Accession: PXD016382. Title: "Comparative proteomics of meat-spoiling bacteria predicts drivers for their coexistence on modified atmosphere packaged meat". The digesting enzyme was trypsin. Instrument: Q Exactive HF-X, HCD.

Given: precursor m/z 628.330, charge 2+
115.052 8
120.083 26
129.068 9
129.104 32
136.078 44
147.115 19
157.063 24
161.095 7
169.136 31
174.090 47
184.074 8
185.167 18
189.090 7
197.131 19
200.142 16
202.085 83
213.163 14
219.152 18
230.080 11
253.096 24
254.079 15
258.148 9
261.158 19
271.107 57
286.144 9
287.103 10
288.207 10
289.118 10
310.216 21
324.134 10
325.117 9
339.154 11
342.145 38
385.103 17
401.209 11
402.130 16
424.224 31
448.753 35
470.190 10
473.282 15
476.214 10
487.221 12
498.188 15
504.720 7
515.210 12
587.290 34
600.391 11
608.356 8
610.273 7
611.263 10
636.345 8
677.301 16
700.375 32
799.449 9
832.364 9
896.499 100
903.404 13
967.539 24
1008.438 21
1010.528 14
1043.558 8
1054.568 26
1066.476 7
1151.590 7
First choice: NSSAPVLYYNK
Conf.: firm, 99%
Mods: none | Calculated monoisotopic mass: 1254.6245 Da | Specificity: one end was not made by the enzyme | Residues the ladder does not order: N1-S2
Explained peaks: y1 = 147.115; y2 = 261.158; y3 = 424.224; y4 = 587.290; y5 = 700.375; y6 = 799.449; y7 = 896.499; y7++ = 448.753; y8 = 967.539; y9 = 1054.568; b2 = 202.085; b3 = 289.118; y1-H2O = 129.104; b2-H2O = 184.074; b3-H2O = 271.107; b4-H2O = 342.145; a2 = 174.090; internal PV-CO = 169.136; internal VL-CO = 185.167; internal PV = 197.131; internal VL = 213.163; internal PVL = 310.216; internal PVLY = 473.282; internal PVLYY = 636.345; immonium Y = 136.078